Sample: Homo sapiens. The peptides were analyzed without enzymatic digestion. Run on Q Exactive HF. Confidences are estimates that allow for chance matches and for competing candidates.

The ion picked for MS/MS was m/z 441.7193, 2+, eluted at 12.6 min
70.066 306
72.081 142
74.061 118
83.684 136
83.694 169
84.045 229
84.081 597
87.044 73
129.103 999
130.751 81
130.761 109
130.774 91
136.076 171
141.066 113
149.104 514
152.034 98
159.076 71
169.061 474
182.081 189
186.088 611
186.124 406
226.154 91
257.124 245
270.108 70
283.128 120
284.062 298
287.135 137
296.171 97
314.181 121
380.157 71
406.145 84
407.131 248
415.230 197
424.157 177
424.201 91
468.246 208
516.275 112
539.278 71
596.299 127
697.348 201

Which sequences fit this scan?
GQTGAGKTY
Probability: 99%
Competing matches: none in contention

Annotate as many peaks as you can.
74.061 imm T, 84.045 imm Q-NH3, 84.081 imm K-NH3, 136.076 imm Y, 169.061 b2-NH3, 182.081 y1, 186.088 b2, 270.108 b3-NH3, 283.128 y2, 287.135 b3, 314.181 internal GAGK, 468.246 y4, 539.278 y5, 596.299 y6, 697.348 y7

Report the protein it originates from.
Kinesin-like protein KIF21A (KIF21A, Q7Z4S6), residues 88 to 96 (other genes whose proteins hold it: 4).

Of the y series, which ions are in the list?
y1, y2, y4, y5, y6 and y7.

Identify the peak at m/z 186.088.
The m/z 186.088 peak is b2, meaning the first 2 residues (GQ), charge 1+.

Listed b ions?
b2 and b3.